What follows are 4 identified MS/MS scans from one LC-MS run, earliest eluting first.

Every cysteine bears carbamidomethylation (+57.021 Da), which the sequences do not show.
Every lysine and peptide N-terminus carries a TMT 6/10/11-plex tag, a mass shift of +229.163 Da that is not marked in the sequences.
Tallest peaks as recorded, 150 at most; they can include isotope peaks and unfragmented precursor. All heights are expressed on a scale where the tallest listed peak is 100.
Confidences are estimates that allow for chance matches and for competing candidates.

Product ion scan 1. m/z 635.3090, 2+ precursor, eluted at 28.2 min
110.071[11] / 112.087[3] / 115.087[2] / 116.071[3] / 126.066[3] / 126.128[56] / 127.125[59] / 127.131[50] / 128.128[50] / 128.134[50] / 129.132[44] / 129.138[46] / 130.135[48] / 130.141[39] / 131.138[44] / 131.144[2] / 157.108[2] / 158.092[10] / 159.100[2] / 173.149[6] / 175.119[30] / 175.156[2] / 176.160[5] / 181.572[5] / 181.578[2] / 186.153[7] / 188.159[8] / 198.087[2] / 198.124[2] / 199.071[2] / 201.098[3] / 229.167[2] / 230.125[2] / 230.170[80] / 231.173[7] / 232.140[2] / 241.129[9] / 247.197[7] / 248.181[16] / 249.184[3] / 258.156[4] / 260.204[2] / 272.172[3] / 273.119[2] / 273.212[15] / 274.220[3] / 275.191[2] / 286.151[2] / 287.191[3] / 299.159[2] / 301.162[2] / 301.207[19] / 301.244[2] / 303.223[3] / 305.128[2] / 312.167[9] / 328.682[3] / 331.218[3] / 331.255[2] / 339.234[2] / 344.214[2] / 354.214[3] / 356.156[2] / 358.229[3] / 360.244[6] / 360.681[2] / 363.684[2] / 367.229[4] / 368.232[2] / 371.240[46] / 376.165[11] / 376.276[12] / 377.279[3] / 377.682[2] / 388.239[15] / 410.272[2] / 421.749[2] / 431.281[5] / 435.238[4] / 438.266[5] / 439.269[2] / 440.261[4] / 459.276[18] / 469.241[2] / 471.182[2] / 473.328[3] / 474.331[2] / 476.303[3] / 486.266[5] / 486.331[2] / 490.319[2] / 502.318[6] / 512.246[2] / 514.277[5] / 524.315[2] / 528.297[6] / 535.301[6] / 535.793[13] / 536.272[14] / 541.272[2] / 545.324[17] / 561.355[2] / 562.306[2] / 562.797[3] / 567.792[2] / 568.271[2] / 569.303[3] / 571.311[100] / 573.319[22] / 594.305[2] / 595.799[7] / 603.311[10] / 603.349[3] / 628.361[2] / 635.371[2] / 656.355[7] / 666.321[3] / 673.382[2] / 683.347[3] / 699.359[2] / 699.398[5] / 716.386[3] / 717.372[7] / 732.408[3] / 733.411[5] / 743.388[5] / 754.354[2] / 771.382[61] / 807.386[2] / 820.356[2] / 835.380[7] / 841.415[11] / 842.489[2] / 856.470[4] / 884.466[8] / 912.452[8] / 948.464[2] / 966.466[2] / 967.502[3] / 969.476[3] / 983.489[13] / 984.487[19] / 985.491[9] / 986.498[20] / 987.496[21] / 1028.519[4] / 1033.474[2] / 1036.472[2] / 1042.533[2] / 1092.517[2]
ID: ASANM(+15.99)DLM(+15.99)R
Posterior probability: 99%
Next best: none in contention
Fragment annotation: 230.170 tag ion; 771.382 b(6)-CH4SO; 127.125 reporter ion; 126.128 reporter ion; 128.134 reporter ion; 127.131 reporter ion; 128.128 reporter ion; 130.135 reporter ion; 371.240 y(3)-CH4SO; 129.138 reporter ion; 131.138 reporter ion; 129.132 reporter ion; 130.141 reporter ion; 175.119 y(1); 573.319 b(4); 301.207 b(1); 459.276 b(3); 545.324 a(4); 388.239 b(2); 273.212 a(1); 603.311 precursor-CH4SO++; 158.092 y(1)-NH3; 884.466 b(7)-CH4SO; 835.380 b(6); 231.173 tag ion M+1; 656.355 b(5)-CH4SO; 360.244 a(2); 431.281 a(3); 486.266 y(4)-CH4SO; 258.156 y(2)-CH4SO; 435.238 y(3); 112.087 imm. R-NH3; 807.386 a(6); 157.108 y(1)-H2O; 131.144 reporter ion; 948.464 b(7); 305.128 y(2)-NH3

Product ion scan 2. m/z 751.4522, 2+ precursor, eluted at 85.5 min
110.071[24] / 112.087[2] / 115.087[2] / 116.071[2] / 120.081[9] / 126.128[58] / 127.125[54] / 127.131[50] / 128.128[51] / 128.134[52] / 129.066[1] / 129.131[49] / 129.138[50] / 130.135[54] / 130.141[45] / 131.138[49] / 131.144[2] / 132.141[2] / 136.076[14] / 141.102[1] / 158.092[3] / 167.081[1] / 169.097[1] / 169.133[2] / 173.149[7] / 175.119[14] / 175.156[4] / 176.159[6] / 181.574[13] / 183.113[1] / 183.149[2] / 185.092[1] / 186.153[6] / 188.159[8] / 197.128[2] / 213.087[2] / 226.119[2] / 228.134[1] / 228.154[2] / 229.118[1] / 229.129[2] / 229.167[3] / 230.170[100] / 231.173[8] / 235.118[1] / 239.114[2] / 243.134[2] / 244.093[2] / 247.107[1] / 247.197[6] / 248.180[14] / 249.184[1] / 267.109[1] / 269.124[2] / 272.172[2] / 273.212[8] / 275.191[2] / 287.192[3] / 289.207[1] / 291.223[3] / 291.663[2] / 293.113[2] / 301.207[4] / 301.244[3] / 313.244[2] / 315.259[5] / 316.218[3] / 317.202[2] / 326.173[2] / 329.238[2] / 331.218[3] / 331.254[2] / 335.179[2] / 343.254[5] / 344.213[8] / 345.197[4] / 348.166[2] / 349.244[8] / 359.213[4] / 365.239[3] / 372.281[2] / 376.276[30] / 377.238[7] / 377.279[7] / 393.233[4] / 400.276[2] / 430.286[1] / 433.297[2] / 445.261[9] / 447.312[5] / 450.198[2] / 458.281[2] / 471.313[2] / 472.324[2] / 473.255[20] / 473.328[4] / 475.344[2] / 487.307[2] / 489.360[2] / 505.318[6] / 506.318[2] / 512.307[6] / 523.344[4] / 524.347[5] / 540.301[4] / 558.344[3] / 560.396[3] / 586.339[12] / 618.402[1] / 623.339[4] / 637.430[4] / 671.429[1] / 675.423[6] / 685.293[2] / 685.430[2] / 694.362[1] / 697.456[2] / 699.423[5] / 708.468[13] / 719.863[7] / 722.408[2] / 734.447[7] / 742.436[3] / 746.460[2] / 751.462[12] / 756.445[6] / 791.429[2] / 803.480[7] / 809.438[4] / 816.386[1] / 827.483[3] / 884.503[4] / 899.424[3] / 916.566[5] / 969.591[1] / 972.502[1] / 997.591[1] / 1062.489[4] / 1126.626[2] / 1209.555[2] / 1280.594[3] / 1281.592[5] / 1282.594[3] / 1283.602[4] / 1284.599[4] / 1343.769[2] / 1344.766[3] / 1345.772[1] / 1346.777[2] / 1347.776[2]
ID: NELLGAGIEK
Posterior probability: 99%
Next best: none in contention
Fragment annotation: 230.170 tag ion; 126.128 reporter ion; 130.135 reporter ion; 127.125 reporter ion; 128.134 reporter ion; 128.128 reporter ion; 129.138 reporter ion; 127.131 reporter ion; 129.131 reporter ion; 131.138 reporter ion; 130.141 reporter ion; 376.276 y(1); 473.255 b(2); 586.339 b(3); 445.261 a(2); 344.213 b(1); 231.173 tag ion M+1; 803.480 y(6); 377.279 y(1) M+1; 505.318 y(2); 756.445 b(5); 675.423 y(4); 916.566 y(7); 699.423 b(4); 884.503 b(7); 558.344 a(3); 827.483 b(6); 316.218 a(1); 746.460 y(5); 1126.626 b(9); 506.318 y(2) M+1; 131.144 reporter ion; 132.141 reporter ion M+1; 487.307 y(2)-H2O; 969.591 a(8); 618.402 y(3); 997.591 b(8); 671.429 a(4)

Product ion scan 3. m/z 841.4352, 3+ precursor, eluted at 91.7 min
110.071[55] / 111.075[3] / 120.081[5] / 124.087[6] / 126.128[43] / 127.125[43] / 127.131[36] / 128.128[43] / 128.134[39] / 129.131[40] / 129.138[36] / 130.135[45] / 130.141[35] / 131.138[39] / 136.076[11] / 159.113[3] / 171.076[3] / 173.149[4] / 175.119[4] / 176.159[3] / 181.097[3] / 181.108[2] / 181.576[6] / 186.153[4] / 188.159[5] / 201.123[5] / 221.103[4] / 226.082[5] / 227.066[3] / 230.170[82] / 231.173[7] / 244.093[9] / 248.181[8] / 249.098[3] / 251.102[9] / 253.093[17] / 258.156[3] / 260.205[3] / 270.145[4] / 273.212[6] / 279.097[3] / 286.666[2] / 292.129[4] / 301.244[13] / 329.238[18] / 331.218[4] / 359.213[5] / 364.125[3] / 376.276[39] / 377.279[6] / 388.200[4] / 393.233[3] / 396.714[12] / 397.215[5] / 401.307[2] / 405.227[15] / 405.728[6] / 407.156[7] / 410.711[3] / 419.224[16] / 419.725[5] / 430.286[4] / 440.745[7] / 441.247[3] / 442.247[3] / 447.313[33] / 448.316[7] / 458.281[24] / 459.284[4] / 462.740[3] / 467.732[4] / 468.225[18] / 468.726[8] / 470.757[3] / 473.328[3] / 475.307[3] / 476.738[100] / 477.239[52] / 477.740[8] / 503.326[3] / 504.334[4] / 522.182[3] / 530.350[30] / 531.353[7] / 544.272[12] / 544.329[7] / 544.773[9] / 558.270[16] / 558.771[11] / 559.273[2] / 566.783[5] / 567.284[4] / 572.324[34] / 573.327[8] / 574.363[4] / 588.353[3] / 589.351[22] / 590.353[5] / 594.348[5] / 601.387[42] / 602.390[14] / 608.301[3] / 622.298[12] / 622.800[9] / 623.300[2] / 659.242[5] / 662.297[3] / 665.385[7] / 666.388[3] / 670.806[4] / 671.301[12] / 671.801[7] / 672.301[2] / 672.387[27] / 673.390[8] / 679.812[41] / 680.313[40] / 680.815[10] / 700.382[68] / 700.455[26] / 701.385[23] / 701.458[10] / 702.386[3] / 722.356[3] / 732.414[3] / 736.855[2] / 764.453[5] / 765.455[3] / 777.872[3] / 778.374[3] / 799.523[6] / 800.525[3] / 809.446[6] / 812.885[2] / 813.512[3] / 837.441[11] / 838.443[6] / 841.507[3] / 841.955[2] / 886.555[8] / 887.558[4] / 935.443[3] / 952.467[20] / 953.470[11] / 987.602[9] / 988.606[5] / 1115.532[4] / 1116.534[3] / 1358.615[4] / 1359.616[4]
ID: VENQHDYQDITSVVAM(+15.99)AK
Posterior probability: 99%
Next best: none in contention
Fragment annotation: 476.738 b(6)++; 230.170 tag ion; 700.382 b(4); 110.071 imm. H; 477.239 b(6)++ M+1; 130.135 reporter ion; 128.128 reporter ion; 126.128 reporter ion; 127.125 reporter ion; 601.387 y(4)-CH4SO; 679.812 b(9)++; 680.313 b(9)++ M+1; 129.131 reporter ion; 131.138 reporter ion; 376.276 y(1); 128.134 reporter ion; 127.131 reporter ion; 129.138 reporter ion; 130.141 reporter ion; 572.324 b(3); 447.313 y(2); 530.350 y(3)-CH4SO; 672.387 a(4); 700.455 y(5)-CH4SO; 458.281 b(2); 701.385 b(4) M+1; 952.467 b(6); 329.238 b(1); 468.225 b(6)-NH3++; 253.093 internal-HD; 558.270 b(7)++; 419.224 b(5)++; 602.390 y(4)-CH4SO M+1; 301.244 a(1); 622.298 b(8)++; 671.301 b(9)-NH3++; 558.771 b(7)++ M+1; 136.076 imm. Y; 837.441 b(5); 953.470 b(6) M+1; 701.458 y(5)-CH4SO M+1; 680.815 b(9)++ M+2; 622.800 b(8)++ M+1; 251.102 internal-DY-CO; 244.093 internal-EN; 987.602 y(8)-CH4SO; 468.726 b(6)-NH3++ M+1; 886.555 y(7)-CH4SO; 673.390 a(4) M+1; 573.327 b(3) M+1; 477.740 b(6)++ M+2; 665.385 y(4); 231.173 tag ion M+1; 671.801 b(9)-NH3++ M+1; 531.353 y(3)-CH4SO M+1; 544.329 a(3); 448.316 y(2) M+1; 407.156 internal-DYQ; 809.446 a(5); 799.523 y(6)-CH4SO; 377.279 y(1) M+1; 838.443 b(5) M+1; 988.606 y(8)-CH4SO M+1; 419.725 b(5)++ M+1; 226.082 internal-EN-H2O; 594.348 y(3); 764.453 y(5); 459.284 b(2) M+1; 430.286 a(2); 1358.615 b(9); 467.732 b(6)-H2O++; 670.806 b(9)-H2O++; 292.129 internal-YQ; 1359.616 b(9) M+1; 1115.532 b(7); 887.558 y(7)-CH4SO M+1; 410.711 b(5)-NH3++; 111.075 imm. H M+1; 778.374 b(11)-H2O++ M+1; 522.182 internal-DYQD; 279.097 internal-DY; 702.386 b(4) M+2; 935.443 b(6)-NH3; 666.388 y(4) M+1; 1116.534 b(7) M+1; 765.455 y(5) M+1; 800.525 y(6)-CH4SO M+1; 777.872 b(11)-H2O++; 672.301 b(9)-NH3++ M+2; 623.300 b(8)++ M+2; 559.273 b(7)++ M+2

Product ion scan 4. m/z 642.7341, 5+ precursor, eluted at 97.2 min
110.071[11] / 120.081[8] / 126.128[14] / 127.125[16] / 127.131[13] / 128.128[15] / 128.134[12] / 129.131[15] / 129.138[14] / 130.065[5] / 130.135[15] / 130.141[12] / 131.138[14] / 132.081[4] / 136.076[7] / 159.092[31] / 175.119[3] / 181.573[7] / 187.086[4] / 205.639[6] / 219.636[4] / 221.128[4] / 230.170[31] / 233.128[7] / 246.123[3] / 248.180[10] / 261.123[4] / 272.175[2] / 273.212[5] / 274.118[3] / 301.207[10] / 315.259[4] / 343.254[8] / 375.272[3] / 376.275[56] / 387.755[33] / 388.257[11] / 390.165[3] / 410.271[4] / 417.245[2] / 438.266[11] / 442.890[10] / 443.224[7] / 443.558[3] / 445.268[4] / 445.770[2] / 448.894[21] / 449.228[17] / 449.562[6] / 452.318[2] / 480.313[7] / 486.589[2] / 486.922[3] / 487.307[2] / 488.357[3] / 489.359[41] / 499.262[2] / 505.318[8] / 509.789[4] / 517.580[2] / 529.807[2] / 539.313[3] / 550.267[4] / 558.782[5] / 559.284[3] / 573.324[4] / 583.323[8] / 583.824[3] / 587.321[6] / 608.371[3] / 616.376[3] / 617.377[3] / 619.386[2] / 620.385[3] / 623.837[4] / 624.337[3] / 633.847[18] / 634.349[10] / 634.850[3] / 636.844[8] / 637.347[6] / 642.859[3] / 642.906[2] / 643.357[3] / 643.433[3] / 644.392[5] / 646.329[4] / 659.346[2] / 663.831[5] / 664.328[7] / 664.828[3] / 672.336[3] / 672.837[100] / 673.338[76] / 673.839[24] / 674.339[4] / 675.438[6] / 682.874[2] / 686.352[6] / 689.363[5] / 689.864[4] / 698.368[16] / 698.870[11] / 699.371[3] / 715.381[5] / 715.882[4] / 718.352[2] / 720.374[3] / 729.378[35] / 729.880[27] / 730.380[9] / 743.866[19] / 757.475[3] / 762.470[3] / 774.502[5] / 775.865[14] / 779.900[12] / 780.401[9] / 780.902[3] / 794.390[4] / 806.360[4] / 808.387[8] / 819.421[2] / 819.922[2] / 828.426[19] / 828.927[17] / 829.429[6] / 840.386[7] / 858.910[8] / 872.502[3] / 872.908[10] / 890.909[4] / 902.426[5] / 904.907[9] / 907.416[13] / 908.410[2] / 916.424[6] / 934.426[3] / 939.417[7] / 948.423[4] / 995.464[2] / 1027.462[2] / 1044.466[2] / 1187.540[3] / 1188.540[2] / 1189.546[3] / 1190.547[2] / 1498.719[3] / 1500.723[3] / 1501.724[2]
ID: AHTCFNRLDLPPYETFEDLREK
Posterior probability: 99%
Next best: none in contention
Fragment annotation: 672.837 b(9)++; 673.338 b(9)++ M+1; 376.275 y(1); 729.378 b(10)++; 387.755 y(4)++; 230.170 tag ion; 729.880 b(10)++ M+1; 673.839 b(9)++ M+2; 448.894 b(9)+++; 828.426 y(11)++; 633.847 y(8)++; 449.228 b(9)+++ M+1; 828.927 y(11)++ M+1; 698.368 y(9)++; 127.125 reporter ion; 128.128 reporter ion; 129.131 reporter ion; 130.135 reporter ion; 126.128 reporter ion; 129.138 reporter ion; 131.138 reporter ion; 127.131 reporter ion; 779.900 y(10)++; 130.141 reporter ion; 128.134 reporter ion; 698.870 y(9)++ M+1; 388.257 y(4)++ M+1; 438.266 b(2); 110.071 imm. H; 634.349 y(8)++ M+1; 301.207 b(1); 730.380 b(10)++ M+2; 780.401 y(10)++ M+1; 120.081 imm. F; 505.318 y(2); 583.323 y(7)++; 136.076 imm. Y; 233.128 internal-PY-CO; 664.328 b(9)-NH3++; 829.429 y(11)++ M+2; 449.562 b(9)+++ M+2; 644.392 y(3)-NH3; 774.502 y(4); 558.782 b(7)++; 689.363 y(9)-H2O++; 663.831 b(9)-H2O++; 273.212 a(1); 509.789 y(6)++; 445.268 y(5)++; 219.636 b(2)++; 674.339 b(9)++ M+3; 261.123 internal-PY; 550.267 b(7)-NH3++; 689.864 y(9)-H2O++ M+1; 410.271 a(2); 583.824 y(7)++ M+1; 634.850 y(8)++ M+2; 699.371 y(9)++ M+2; 559.284 b(7)++ M+1; 486.922 b(10)+++ M+1; 780.902 y(10)++ M+2; 720.374 b(10)-H2O++; 539.313 b(3); 872.502 y(5)-NH3; 390.165 internal-PYE; 757.475 y(4)-NH3; 664.828 b(9)-NH3++ M+1; 499.262 internal-NRLD; 486.589 b(10)+++; 819.922 y(11)-H2O++ M+1; 445.770 y(5)++ M+1; 487.307 y(2)-H2O; 819.421 y(11)-H2O++

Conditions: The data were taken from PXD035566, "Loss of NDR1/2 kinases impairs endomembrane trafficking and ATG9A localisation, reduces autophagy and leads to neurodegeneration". Source organism: Mus musculus. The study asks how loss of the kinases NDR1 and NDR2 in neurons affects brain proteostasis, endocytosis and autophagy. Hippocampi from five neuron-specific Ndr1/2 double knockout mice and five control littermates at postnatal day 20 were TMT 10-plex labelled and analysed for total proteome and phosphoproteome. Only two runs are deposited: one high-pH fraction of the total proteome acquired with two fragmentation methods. For digestion, trypsin was used. Acquisition: HCD on Orbitrap Eclipse.